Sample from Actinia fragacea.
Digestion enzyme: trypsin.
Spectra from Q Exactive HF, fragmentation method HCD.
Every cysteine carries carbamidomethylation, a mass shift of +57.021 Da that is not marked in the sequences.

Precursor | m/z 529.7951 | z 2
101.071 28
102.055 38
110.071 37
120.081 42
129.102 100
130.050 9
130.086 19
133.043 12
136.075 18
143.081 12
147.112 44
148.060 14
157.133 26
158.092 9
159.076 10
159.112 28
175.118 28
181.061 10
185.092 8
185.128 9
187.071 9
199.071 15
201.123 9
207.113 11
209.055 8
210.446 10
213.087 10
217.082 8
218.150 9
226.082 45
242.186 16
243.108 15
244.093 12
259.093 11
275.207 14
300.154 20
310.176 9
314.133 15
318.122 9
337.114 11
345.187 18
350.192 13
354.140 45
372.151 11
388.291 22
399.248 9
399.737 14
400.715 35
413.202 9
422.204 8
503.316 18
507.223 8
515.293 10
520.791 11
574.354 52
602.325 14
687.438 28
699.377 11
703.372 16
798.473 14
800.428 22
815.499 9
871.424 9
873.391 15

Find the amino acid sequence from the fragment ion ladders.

With a charge of 2+, the precursor at m/z 529.7951 amounts to 1057.576 Da as a neutral molecule.

y fragments, read from the C-terminus, starting with one water and one proton (19.018):
y1 147.112: +128.094 = K
y2 275.207: +128.095 = K
y3 388.291: +113.084 = L/I
y4 503.316: +115.025 = D
y5 574.354: +71.038 = A
y6 687.438: +113.084 = L/I
y7 815.499: +128.061 = Q
Last y ion to whole peptide (MH+): 243.08 = a gap, perhaps D + Q, or E + N, or G + W

In the b series, reading runs from the N-terminus and begins at a proton (1.007):
b2 244.093: +243.086 = a gap, perhaps D + Q, or E + N, or G + W
b3 372.151: +128.058 = Q

Reading, N- to C-terminus: (243.086 Da)QLADLKK (unresolved stretches are given as masses). Mass does not tell L from I, so L stands for either.

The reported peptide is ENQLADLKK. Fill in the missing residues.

- EN: calculated 243.086, observed 243.086
Calculated mass 1057.577 Da; observed 1057.576 Da.

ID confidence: 99%
Labelled peaks: 147.112 y1 +K; 275.207 y2 +K; 388.291 y3 +L; 503.316 y4 +D; 574.354 y5 +A; 687.438 y6 +L; 815.499 y7 +Q; 244.093 b2 +EN; 372.151 b3 +Q; 129.102 y1-H2O; 130.086 y1-NH3; 798.473 y7-NH3; 399.248 y7-H2O++; 399.737 y7-NH3++; 226.082 b2-H2O; 354.140 b3-H2O; 102.055 a1; 520.791 p-H2O++; 300.154 internal LAD; 101.071 immonium Q